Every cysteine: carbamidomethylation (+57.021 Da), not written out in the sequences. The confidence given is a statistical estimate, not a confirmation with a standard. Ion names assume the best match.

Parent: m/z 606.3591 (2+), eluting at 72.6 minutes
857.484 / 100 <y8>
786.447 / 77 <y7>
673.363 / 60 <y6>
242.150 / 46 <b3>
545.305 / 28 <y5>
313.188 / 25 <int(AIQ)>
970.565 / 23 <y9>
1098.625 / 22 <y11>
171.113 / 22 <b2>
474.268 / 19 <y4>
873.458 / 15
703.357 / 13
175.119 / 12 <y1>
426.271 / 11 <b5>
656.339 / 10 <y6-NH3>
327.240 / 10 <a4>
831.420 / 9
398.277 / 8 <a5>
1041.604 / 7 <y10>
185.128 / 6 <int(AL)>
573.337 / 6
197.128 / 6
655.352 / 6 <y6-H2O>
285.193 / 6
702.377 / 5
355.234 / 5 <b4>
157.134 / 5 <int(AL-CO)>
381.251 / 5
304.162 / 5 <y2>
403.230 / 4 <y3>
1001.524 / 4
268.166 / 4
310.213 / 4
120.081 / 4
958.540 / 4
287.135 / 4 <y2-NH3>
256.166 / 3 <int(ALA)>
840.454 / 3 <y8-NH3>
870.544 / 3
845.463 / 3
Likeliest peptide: LGALAIQAAVER
Confidence: confident
Could also be: none found
Molecular formula: C53H94N16O16 | Calculated monoisotopic mass: 1210.7034 Da | Precursor error: +0.2 ppm | Matched intensity: 85% | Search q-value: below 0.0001 | Measured neutral mass: 1210.704 Da
Likely co-fragmented peptide: RPYTANLGLEEVGIER (3+), giving 573.34 y5, 702.38 y6, 703.36 b6, 831.42 y7, 873.46 b8, 1001.52 y9

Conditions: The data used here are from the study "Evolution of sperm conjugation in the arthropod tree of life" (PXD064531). Digestion of the proteins employed trypsin. Spectrometer: Orbitrap Fusion Lumos.